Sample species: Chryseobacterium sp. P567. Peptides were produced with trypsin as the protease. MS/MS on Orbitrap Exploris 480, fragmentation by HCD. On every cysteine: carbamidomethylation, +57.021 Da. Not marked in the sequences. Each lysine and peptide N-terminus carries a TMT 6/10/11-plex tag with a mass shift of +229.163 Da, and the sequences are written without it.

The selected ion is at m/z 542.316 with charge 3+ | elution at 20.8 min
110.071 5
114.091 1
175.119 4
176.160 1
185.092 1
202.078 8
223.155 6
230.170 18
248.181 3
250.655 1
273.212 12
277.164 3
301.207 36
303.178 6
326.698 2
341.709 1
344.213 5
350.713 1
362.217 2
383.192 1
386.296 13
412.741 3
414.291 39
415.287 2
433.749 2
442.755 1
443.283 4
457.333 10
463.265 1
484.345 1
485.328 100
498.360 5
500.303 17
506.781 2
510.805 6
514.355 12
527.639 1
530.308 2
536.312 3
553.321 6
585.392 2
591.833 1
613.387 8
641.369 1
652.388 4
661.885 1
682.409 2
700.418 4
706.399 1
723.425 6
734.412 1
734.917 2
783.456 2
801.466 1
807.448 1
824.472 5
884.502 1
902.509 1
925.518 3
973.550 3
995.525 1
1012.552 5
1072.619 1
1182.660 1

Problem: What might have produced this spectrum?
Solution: {"NVGISTTAVHQRI": "99%"}

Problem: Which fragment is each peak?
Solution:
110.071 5 imm. H
114.091 1 y(1)-H2O+
175.119 4 ?
176.160 1 ?
185.092 1 ?
202.078 8 ?
223.155 6 ?
230.170 18 intact tag
248.181 3 ?
250.655 1 ?
273.212 12 ?
277.164 3 y(4)++
301.207 36 ?
303.178 6 ?
326.698 2 y(5)++
341.709 1 ?
344.213 5 b(1)+
350.713 1 ?
362.217 2 y(6)++
383.192 1 ?
386.296 13 ?
412.741 3 y(7)++
414.291 39 ?
415.287 2 a(2)+
433.749 2 ?
442.755 1 ?
443.283 4 b(2)+
457.333 10 ?
463.265 1 y(8)++
484.345 1 ?
485.328 100 ?
498.360 5 ?
500.303 17 b(3)+
506.781 2 y(9)++
510.805 6 ?
514.355 12 ?
527.639 1 ?
530.308 2 ?
536.312 3 parent-H2O+++
553.321 6 y(4)+
585.392 2 a(4)+
591.833 1 y(11)++
613.387 8 b(4)+
641.369 1 y(12)++
652.388 4 y(5)+
661.885 1 ?
682.409 2 b(5)-H2O+
700.418 4 b(5)+
706.399 1 y(6)-NH3+
723.425 6 y(6)+
734.412 1 ?
734.917 2 ?
783.456 2 b(6)-H2O+
801.466 1 b(6)+
807.448 1 y(7)-NH3+
824.472 5 y(7)+
884.502 1 b(7)-H2O+
902.509 1 b(7)+
925.518 3 y(8)+
973.550 3 b(8)+
995.525 1 y(9)-NH3+
1012.552 5 y(9)+
1072.619 1 b(9)+
1182.660 1 y(11)+

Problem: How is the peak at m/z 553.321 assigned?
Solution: The identity of the m/z 553.321 peak is y(4)+: the last 4 residues (HQRI), charge 1+.